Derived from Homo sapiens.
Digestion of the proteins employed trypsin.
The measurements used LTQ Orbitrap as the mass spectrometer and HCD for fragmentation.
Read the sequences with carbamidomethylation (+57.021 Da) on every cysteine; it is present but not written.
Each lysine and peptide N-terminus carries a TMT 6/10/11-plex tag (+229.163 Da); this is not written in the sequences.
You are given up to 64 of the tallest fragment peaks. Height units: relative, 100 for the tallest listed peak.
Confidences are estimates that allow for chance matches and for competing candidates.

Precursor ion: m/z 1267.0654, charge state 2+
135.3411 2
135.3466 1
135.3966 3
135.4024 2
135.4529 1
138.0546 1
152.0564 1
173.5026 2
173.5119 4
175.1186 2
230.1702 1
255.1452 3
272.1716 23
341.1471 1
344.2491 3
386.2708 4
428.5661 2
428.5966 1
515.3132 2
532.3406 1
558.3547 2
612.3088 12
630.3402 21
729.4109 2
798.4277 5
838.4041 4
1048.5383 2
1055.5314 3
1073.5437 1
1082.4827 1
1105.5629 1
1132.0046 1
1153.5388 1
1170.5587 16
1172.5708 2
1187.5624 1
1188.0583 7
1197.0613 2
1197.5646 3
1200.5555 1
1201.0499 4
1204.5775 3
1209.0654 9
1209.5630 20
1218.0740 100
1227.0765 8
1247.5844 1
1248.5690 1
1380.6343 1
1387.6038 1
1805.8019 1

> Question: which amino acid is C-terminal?
Arginine, symbol R.

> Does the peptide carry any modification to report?
Yes, it carries phosphorylation on S5.

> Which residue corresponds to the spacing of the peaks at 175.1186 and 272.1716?
That is a gap of 97.0530, so it matches proline (P) (residue mass 97.0528).

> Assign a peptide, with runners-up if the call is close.
REDVS[Phospho]AGEDCGPLPEGGPEPR (99%)

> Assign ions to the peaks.
parent-H3PO4++ 1218.0740
y2+ 272.1716
b3+ 630.3402
b9-H3PO4+ 1170.5587
y6+ 612.3088
b5-H3PO4+ 798.4277
b1+ 386.2708
y8+ 838.4041
y2-NH3+ 255.1452
b8-H3PO4+ 1055.5314
b4+ 729.4109
b2+ 515.3132
y1+ 175.1186
y10+ 1048.5383
y12-NH3+ 1248.5690
y11+ 1105.5629
y18-H3PO4+ 1805.8019
y12-H2O+ 1247.5844
intact tag 230.1702
b11-H3PO4+ 1387.6038
int(PEGG) 341.1471

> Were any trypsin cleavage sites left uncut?
n = 1; after R1.